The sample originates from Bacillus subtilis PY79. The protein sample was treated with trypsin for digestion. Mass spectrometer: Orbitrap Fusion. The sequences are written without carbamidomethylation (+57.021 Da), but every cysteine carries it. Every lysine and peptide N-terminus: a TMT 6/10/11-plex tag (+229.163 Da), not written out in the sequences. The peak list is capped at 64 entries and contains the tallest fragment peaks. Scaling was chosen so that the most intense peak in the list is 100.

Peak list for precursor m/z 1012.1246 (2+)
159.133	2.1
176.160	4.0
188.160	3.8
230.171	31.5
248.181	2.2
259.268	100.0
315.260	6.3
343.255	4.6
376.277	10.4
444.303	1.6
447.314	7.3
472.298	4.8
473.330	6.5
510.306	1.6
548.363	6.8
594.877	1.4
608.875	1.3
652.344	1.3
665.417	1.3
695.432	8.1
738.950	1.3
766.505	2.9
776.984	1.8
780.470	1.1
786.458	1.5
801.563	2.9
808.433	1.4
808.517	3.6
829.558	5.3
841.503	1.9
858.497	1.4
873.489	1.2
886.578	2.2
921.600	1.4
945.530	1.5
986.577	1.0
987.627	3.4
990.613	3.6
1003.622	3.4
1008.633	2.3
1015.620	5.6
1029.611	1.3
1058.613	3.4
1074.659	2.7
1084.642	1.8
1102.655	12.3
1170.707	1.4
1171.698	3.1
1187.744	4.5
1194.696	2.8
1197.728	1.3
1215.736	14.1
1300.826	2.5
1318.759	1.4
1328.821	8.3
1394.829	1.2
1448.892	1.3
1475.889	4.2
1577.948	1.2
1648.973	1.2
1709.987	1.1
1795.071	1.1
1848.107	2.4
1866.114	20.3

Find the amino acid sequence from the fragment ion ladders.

The precursor ion (m/z 1012.1246, charge 2+) has a neutral mass of 2022.235 Da.

y series | from C-terminus | start H2O + H+ (19.018):
y1 376.277: +357.259 = K(+229.16)
y2 447.314: +71.037 = A
y3 548.363: +101.049 = T
y4 695.432: +147.069 = F
y5 808.517: +113.085 = L/I
y6 921.600: +113.083 = L/I
y7 1008.633: +87.033 = S
y? 1194.696: +186.063 = possibly W, or A + D, or E + G (order not shown)
Between the last y ion and the whole peptide (MH+): 828.55 = residues not identified by this step

b ions read from the N-terminal end; the starting point is a proton (1.007):
b1 343.255: +342.248 = L/I with the terminal +229.16
b2 472.298: +129.043 = E
b3 829.558: +357.260 = K(+229.16)
b4 886.578: +57.020 = G
b5 1015.620: +129.042 = E
b6 1102.655: +87.035 = S
b7 1215.736: +113.081 = L/I
b8 1328.821: +113.085 = L/I
b9 1475.889: +147.068 = F
Step from the final b ion to the whole peptide (MH+ - H2O): 529.34 = residues not identified by this step

The peptide in the match is IEKGESLIFTAK, at 2022.233 Da by calculation. The masses do not tell L from I, so that choice is not read from the ladders.

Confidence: secure
Ions assigned: 230.171 is cleaved tag, 315.260 is a1, 343.255 is b1, 376.277 is y1, 444.303 is a2, 447.314 is y2, 472.298 is b2, 548.363 is y3, 695.432 is y4, 801.563 is a3, 808.517 is y5, 829.558 is b3, 886.578 is b4, 921.600 is y6, 987.627 is a5, 990.613 is y7-H2O, 1003.622 is p-NH3++, 1008.633 is y7, 1015.620 is b5, 1074.659 is a6, 1084.642 is b6-H2O, 1102.655 is b6, 1187.744 is a7, 1194.696 is y9, 1197.728 is b7-H2O, 1215.736 is b7, 1300.826 is a8, 1328.821 is b8, 1475.889 is b9